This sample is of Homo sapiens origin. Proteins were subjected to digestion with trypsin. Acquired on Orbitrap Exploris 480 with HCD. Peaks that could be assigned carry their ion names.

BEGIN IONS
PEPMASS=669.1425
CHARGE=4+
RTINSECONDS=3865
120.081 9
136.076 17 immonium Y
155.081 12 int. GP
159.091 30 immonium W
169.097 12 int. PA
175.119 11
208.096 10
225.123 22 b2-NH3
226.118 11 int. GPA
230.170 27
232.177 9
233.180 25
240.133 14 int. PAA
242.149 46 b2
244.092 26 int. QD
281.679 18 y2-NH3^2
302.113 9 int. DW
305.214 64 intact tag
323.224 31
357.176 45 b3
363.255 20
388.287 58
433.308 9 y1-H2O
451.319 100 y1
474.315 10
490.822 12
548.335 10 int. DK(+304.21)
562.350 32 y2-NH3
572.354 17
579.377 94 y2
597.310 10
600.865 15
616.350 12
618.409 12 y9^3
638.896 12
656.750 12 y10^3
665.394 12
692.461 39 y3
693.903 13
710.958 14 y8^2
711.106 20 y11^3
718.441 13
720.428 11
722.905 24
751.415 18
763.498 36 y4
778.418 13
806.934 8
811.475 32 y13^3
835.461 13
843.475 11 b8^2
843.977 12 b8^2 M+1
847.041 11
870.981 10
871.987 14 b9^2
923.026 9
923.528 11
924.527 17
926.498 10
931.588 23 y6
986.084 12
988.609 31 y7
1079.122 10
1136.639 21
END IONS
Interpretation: IQDWYDK(+304.21)K(+304.21)GPAAIQK(+304.21)
Probability correct: 99%
Not ruled out: none close
Modified residues: a TMTpro tag on K7, a TMTpro tag on K8 and a TMTpro tag on K15
Mass error: -2.3 ppm
Matched intensity: 61%
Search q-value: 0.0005
Organism: Homo sapiens
Observed mass: 2672.541 Da
Residues whose order the peaks leave open: I1-Q2, P10-A11